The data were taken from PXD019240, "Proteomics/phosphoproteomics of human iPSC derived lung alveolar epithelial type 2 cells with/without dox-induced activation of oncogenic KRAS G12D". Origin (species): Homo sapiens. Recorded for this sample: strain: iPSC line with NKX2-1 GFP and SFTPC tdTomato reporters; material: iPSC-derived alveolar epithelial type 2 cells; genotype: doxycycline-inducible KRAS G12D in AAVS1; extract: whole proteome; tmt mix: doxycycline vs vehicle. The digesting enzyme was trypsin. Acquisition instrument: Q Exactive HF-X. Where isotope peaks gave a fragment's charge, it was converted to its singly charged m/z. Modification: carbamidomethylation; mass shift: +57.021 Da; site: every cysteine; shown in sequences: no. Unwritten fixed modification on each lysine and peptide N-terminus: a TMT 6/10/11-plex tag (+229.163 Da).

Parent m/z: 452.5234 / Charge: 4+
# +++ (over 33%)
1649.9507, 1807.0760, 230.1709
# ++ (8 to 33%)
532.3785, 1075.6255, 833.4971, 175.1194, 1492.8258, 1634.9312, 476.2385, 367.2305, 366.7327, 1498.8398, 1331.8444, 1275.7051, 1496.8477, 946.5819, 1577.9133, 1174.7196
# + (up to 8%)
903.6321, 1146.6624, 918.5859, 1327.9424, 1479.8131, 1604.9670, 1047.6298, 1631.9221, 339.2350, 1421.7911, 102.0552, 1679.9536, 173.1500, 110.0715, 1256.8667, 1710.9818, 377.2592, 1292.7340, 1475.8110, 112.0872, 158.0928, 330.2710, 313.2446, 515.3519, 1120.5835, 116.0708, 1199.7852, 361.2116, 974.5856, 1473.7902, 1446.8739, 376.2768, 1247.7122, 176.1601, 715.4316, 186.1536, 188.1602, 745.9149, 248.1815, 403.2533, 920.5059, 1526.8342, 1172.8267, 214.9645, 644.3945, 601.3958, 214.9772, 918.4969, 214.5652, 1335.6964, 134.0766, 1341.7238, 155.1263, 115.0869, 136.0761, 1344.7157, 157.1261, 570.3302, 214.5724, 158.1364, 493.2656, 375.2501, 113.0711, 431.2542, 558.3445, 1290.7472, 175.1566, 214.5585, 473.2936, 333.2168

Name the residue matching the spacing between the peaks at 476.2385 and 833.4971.
The residue matching the gap of 357.2586 is lysine (K) with a TMT 6/10/11-plex tag, residue mass 357.2579.

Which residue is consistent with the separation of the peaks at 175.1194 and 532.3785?
Observed 357.2591, residue mass 357.2579, matched to lysine (K) with a TMT 6/10/11-plex tag.

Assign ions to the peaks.
175.1194 [y(1)], 532.3785 [y(2)], 366.7327 [y(4)^2+], 431.2542 [y(5)^2+], 974.5856 [y(6)], 1331.8444 [y(7)], 1446.8739 [y(8)], 361.2116 [b(1)], 476.2385 [b(2)], 833.4971 [b(3)], 946.5819 [b(4)], 1075.6255 [b(5)], 1146.6624 [b(6)], 1275.7051 [b(7)], 158.0928 [y(1)-NH3], 515.3519 [y(2)-NH3], 644.3945 [y(3)-NH3], 715.4316 [y(4)-NH3], 333.2168 [a(1)], 918.5859 [a(4)], 1047.6298 [a(5)], 1247.7122 [a(7)], 1807.0760 [precursor], 558.3445 [internal-AEK], 102.0552 [immonium E], 112.0872 [immonium R-NH3], 230.1709 [intact tag]

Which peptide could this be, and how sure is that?
MDKLEAEKR 99%

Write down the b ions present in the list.
b1, b2, b3, b4, b5, b6 and b7.

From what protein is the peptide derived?
Coiled-coil domain-containing protein 6 (CCDC6, Q16204), residues 221 to 229.

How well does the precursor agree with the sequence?
The error is +0.2 ppm relative to the theoretical m/z of 452.5233.